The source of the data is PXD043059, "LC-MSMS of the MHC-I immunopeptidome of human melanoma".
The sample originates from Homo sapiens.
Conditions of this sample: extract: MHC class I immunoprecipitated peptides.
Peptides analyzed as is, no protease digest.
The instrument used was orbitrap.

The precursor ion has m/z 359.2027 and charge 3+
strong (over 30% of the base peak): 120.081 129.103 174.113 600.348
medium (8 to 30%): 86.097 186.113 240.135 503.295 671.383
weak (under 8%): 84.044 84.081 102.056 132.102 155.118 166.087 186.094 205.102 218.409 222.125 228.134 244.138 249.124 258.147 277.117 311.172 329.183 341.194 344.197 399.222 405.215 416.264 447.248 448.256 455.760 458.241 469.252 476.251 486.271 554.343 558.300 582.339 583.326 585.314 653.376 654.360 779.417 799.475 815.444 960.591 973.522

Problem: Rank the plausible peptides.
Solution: FEKAPSRQI, 0.99

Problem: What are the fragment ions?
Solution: 120.081 imm F | 600.348 y5+ | 671.383 y6+ | 86.097 imm L/I | 503.295 y4+ | 240.135 int. EK-H2O | 476.251 b4+ | 249.124 a2+ | 84.081 imm K-NH3 | 329.183 int. EKA | 448.256 a4+ | 311.172 int. EKA-H2O | 583.326 y5-NH3+ | 455.760 y8-H2O++ | 799.475 y7+ | 416.264 y3+ | 277.117 b2+ | 458.241 b4-H2O+ | 258.147 int. EK | 132.102 y1+ | 341.194 int. PSR | 469.252 int. PSRQ | 582.339 y5-H2O+ | 486.271 y4-NH3+ | 84.044 imm E-H2O | 654.360 y6-NH3+ | 405.215 b3+ | 653.376 y6-H2O+ | 102.056 imm E